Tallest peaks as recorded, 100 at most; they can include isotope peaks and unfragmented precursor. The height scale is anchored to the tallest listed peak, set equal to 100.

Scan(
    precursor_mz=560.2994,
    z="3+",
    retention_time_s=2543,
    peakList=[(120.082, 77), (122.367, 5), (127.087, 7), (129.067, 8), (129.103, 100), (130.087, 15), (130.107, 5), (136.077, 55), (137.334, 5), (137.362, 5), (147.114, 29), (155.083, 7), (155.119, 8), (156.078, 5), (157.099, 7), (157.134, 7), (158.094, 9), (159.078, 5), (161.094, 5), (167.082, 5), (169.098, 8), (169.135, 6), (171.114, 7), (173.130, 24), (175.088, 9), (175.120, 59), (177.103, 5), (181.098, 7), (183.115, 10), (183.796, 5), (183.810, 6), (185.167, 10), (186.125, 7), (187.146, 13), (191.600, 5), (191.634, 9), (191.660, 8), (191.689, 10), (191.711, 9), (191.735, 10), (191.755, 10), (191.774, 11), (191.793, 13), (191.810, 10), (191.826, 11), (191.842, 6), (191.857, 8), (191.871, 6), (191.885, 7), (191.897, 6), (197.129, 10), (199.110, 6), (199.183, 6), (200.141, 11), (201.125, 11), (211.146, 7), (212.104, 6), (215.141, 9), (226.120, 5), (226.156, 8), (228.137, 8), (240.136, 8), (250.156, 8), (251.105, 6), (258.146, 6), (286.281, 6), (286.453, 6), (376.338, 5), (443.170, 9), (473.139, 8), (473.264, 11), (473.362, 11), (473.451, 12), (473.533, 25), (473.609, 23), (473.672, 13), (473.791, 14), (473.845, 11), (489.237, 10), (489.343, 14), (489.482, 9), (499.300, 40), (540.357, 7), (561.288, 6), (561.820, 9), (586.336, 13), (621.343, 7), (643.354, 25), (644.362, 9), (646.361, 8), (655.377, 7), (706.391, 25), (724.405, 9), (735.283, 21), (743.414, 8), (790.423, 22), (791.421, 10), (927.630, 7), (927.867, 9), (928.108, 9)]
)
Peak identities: 175.120 (y1 +R) | 499.300 (y5) | 250.156 (y5^2) | 586.336 (y6 +S) | 643.354 (y7 +G) | 790.423 (y8 +F) | 200.141 (b2 +KA) | 540.357 (b5 +NLL) | 655.377 (b6 +D) | 158.094 (y1-NH3) | 183.115 (b2-NH3) | 724.405 (b7-H2O) | 212.104 (internal-PGG) | 228.137 (internal-GGL) | 120.082 (imm F) | 644.362 (y7+i) | 791.421 (y8+i)
Putative IDs:
1. KANLLDSM[+15.9949]FGSPGGLR (99%)
Calculated mass: 1677.8508 Da
Explained intensity: 27%
Bonds covered: 8 of 15
From protein: POZ-, AT hook-, and zinc finger-containing protein 1 (PATZ1, Q9HBE1)
Location: 272-287
Order not fixed by the main ion series: K1-A2, N3-L5, S7-M8, P12-L15

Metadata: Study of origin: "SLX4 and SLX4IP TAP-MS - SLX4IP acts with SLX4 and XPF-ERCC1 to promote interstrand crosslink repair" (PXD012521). The analysed material came from Homo sapiens. Conditions of this sample: strain: HEK293T; material: cells; treatment: untreated; extract: tandem affinity purification (streptavidin and S-protein beads). Protease: trypsin. Tandem mass spectra were obtained on Q Exactive by means of HCD fragmentation.